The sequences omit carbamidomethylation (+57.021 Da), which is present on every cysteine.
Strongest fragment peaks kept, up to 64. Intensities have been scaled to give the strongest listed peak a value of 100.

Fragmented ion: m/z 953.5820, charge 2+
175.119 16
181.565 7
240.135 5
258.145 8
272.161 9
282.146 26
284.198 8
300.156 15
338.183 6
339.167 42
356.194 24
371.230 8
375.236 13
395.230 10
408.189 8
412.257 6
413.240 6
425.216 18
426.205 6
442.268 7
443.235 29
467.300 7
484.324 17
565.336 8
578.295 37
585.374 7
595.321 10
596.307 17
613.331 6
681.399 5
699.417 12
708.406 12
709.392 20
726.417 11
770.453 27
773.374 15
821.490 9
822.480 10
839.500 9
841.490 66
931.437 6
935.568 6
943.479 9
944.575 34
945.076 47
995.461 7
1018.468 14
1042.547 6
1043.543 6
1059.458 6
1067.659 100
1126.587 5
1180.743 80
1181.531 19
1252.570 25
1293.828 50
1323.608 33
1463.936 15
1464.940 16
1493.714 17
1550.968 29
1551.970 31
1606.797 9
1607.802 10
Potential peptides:
1. QGK[Acetyl]SK[Acetyl]LIIIAANTPVLR | high, 90%
Mass error: +4.4 ppm
Bond coverage: 11 of 16
Protein: Large ribosomal subunit protein eL30 (RPL30, P14120)
Organism: Saccharomyces cerevisiae
Order taken from the database: Q1-K3, P14-L16
Ion assignments: 175.119 -> y1, 240.135 -> internal K[Acetyl]S-H2O, 258.145 -> internal K[Acetyl]S, 284.198 -> internal K[Acetyl]L, 338.183 -> b3-H2O, 339.167 -> b3-NH3, 356.194 -> b3, 371.230 -> internal SK[Acetyl]L, 425.216 -> b4-H2O, 467.300 -> y4-NH3, 484.324 -> y4, 585.374 -> y5, 595.321 -> b5-H2O, 596.307 -> b5-NH3, 613.331 -> b5, 681.399 -> y6-H2O, 699.417 -> y6, 708.406 -> b6-H2O, 709.392 -> b6-NH3, 726.417 -> b6, 770.453 -> y7, 821.490 -> b7-H2O, 822.480 -> b7-NH3, 839.500 -> b7, 841.490 -> y8, 944.575 -> p-H2O 2+, 945.076 -> p-NH3 2+, 1067.659 -> y10, 1180.743 -> y11, 1293.828 -> y12, 1463.936 -> y13, 1464.940 -> y13 iso1, 1550.968 -> y14, 1551.970 -> y14 iso1

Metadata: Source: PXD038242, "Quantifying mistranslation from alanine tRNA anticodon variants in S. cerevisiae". Biological source: Saccharomyces cerevisiae. Recorded for this sample: material: cells; medium: medium lacking leucine and uracil. Enzymatic digestion was performed using trypsin. Instrument = Orbitrap Eclipse; fragmentation = HCD.